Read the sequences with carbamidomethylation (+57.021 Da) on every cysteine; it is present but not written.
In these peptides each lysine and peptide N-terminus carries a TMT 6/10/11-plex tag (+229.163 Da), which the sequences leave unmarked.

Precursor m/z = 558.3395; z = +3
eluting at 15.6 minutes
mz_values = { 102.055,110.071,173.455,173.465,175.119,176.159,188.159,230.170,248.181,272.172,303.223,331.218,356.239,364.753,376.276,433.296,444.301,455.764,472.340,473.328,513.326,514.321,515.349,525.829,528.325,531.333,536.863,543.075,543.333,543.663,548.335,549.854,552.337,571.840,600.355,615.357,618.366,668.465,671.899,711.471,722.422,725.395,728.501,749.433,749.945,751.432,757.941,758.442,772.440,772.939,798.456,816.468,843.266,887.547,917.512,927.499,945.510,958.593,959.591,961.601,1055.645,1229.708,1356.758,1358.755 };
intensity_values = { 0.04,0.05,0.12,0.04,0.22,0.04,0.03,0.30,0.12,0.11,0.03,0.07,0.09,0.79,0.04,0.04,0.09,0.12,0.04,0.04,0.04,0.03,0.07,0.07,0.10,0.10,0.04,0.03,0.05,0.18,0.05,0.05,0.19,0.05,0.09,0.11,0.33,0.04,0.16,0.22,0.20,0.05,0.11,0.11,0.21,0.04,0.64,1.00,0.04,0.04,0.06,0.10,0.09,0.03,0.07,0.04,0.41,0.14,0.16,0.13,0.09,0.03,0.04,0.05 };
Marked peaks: [(175.119, "y(1) +R"), (728.501, "y(4) +PVK"), (364.753, "y(4)++"), (958.593, "y(6) +TE"), (1055.645, "y(7) +P"), (528.325, "y(7)++"), (571.840, "y(8)++ +S"), (1229.708, "y(9) +S"), (615.357, "y(9)++"), (671.899, "y(10)++ +L"), (331.218, "b(1) +T"), (444.301, "b(2) +L"), (531.333, "b(3) +S"), (618.366, "b(4) +S"), (816.468, "b(6) +PT"), (945.510, "b(7) +E"), (749.945, "b(10)++ +PVK"), (515.349, "y(2)-NH3"), (711.471, "y(4)-NH3"), (356.239, "y(4)-NH3++"), (513.326, "b(3)-H2O"), (600.355, "b(4)-H2O"), (798.456, "b(6)-H2O"), (927.499, "b(7)-H2O"), (303.223, "a(1)"), (917.512, "a(7)"), (552.337, "precursor-H2O+++"), (102.055, "imm(E)"), (230.170, "whole tag"), (959.591, "y(6) M+1")]
Best candidate: TLSSPTEPVKR (high, 99%)
Modified residues: only the fixed ones | Calculated monoisotopic mass: 1671.9925 Da | Mass error: +2.5 ppm | Explained intensity: 54% | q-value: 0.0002 | Observed mass: 1671.997 Da | Order not fixed by the main ion series: P8-K10

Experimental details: Organism(s): Homo sapiens. Recorded for this sample: material: sperm from semen; clinical group: normal. Protease: trypsin. Run on Orbitrap Fusion, fragmented with HCD.